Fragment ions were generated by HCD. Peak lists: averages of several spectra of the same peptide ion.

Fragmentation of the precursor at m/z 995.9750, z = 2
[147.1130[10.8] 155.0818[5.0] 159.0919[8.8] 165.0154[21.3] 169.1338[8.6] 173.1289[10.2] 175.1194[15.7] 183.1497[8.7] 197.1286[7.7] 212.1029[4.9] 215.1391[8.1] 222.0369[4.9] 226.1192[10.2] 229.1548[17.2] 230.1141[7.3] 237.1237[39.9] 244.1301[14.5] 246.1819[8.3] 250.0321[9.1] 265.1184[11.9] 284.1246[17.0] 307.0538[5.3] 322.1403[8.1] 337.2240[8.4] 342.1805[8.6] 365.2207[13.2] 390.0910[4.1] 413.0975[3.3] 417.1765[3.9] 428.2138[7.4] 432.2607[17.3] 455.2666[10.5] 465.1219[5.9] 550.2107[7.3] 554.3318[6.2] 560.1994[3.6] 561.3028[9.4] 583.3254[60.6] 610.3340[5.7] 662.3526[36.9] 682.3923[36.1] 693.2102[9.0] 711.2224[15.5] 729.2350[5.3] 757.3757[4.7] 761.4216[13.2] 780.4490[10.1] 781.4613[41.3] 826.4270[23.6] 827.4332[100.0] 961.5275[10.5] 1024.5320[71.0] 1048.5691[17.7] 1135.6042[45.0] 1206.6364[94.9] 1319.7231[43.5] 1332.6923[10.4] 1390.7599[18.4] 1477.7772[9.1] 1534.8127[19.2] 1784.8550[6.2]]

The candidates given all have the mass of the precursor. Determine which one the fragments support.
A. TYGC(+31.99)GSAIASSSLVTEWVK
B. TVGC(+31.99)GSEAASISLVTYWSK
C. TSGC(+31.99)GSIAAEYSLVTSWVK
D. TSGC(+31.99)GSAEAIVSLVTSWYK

A - TYGC(+31.99)GSAIASSSLVTEWVK. Matched b and y ions: 14 for A, 1 for B, 3 for C and 1 for D.

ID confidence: firm
Fragment matches:
m/z 147.1130: y1
m/z 159.0919: imm. W
m/z 229.1548: y2-NH3
m/z 237.1237: a2
m/z 246.1819: y2
m/z 265.1184: b2
m/z 322.1403: b3
m/z 417.1765: internal TEW
m/z 432.2607: y3
m/z 561.3028: y4
m/z 662.3526: y5
m/z 761.4216: y6
m/z 1048.5691: y9
m/z 1135.6042: y10
m/z 1206.6364: y11
m/z 1319.7231: y12
m/z 1390.7599: y13
m/z 1534.8127: y15